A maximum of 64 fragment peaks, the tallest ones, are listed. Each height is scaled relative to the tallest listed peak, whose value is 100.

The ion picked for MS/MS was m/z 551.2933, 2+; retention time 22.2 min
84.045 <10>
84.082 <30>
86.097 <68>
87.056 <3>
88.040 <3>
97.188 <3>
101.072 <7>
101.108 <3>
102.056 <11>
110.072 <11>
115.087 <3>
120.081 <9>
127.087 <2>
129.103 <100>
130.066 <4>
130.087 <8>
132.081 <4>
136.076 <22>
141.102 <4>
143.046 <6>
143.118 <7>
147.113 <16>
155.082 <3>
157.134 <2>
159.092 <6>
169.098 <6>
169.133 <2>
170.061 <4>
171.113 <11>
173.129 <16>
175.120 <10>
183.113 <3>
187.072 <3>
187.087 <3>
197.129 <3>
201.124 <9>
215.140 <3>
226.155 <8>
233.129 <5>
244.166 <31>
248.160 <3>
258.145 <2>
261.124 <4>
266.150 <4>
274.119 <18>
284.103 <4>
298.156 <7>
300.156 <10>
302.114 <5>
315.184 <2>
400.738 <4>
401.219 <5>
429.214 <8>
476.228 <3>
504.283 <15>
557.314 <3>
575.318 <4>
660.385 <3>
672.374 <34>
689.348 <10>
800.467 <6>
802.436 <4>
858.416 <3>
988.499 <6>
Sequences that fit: {"IGEIGGVAEEK": "80%", "LGELEDNLAK": "10%"}
Ions assigned, assuming the first:
84.045 <10> "E-H2O immonium"
84.082 <30> "K-NH3 immonium"
86.097 <68> "L/I immonium"
87.056 <3> "?"
88.040 <3> "?"
97.188 <3> "?"
101.072 <7> "?"
101.108 <3> "K immonium"
102.056 <11> "E immonium"
110.072 <11> "?"
115.087 <3> "?"
120.081 <9> "?"
127.087 <2> "?"
129.103 <100> "y1-H2O"
130.066 <4> "?"
130.087 <8> "y1-NH3"
132.081 <4> "?"
136.076 <22> "?"
141.102 <4> "?"
143.046 <6> "?"
143.118 <7> "a2"
147.113 <16> "y1"
155.082 <3> "?"
157.134 <2> "?"
159.092 <6> "?"
169.098 <6> "?"
169.133 <2> "?"
170.061 <4> "?"
171.113 <11> "b2"
173.129 <16> "?"
175.120 <10> "?"
183.113 <3> "?"
187.072 <3> "?"
187.087 <3> "?"
197.129 <3> "?"
201.124 <9> "?"
215.140 <3> "?"
226.155 <8> "?"
233.129 <5> "?"
244.166 <31> "?"
248.160 <3> "?"
258.145 <2> "y2-H2O"
261.124 <4> "?"
266.150 <4> "?"
274.119 <18> "?"
284.103 <4> "?"
298.156 <7> "?"
300.156 <10> "b3"
302.114 <5> "?"
315.184 <2> "?"
400.738 <4> "?"
401.219 <5> "?"
429.214 <8> "?"
476.228 <3> "?"
504.283 <15> "?"
557.314 <3> "?"
575.318 <4> "?"
660.385 <3> "?"
672.374 <34> "?"
689.348 <10> "y7"
800.467 <6> "?"
802.436 <4> "y8"
858.416 <3> "?"
988.499 <6> "y10"

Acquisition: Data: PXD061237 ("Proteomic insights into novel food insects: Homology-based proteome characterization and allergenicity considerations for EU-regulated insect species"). The sample: material: dried whole insect powder. Enzyme: trypsin. Instrument for these spectra: Q Exactive HF.